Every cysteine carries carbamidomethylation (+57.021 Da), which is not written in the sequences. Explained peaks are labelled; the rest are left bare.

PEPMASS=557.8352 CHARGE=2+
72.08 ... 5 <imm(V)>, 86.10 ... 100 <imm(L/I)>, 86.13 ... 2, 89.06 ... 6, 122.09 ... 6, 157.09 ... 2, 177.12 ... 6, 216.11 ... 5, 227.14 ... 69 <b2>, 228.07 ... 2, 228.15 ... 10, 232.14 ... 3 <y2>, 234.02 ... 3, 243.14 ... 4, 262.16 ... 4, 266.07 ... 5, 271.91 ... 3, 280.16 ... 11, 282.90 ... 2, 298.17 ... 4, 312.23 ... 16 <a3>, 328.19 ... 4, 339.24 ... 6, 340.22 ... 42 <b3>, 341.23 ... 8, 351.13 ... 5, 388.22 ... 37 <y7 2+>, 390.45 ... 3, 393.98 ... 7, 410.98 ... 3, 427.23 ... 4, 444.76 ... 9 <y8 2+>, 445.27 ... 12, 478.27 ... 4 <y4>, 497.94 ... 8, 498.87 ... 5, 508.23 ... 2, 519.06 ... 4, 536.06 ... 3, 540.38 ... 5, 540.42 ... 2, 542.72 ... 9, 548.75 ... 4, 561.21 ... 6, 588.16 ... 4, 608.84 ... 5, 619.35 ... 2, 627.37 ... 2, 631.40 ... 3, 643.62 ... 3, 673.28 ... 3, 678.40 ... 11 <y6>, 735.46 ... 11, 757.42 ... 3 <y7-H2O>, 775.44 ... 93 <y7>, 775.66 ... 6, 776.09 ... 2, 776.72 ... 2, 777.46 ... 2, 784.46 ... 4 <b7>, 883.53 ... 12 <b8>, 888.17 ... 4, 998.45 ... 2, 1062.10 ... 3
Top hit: (+42.01)-ALIPSLFVGR (0.99)
Modifications: acetylation on the N-terminus
Elemental formula: C53H87N13O13
Calculated monoisotopic mass: 1113.6546 Da
Precursor error: +1.1 ppm
Explained intensity: 64%
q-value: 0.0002
Protein match: SHSP domain-containing protein (L484_006032, W9QZV2)
Protein positions: 2-11
Neutral mass: 1113.656 Da
Order not shown by the fragments: A1-L2, S5-L6, G9-R10

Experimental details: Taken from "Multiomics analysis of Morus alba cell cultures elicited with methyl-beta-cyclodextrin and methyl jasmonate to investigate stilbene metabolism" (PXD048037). The sample material stems from Morus alba. Conditions of this sample: material: suspension culture cells; extract: total protein, phenol extraction, tryptic digest; treatment: control (unelicited); time: 24 h. The digesting enzyme was trypsin. Acquisition details: instrument 6550 iFunnel Q-TOF LC/MS, fragmentation CID.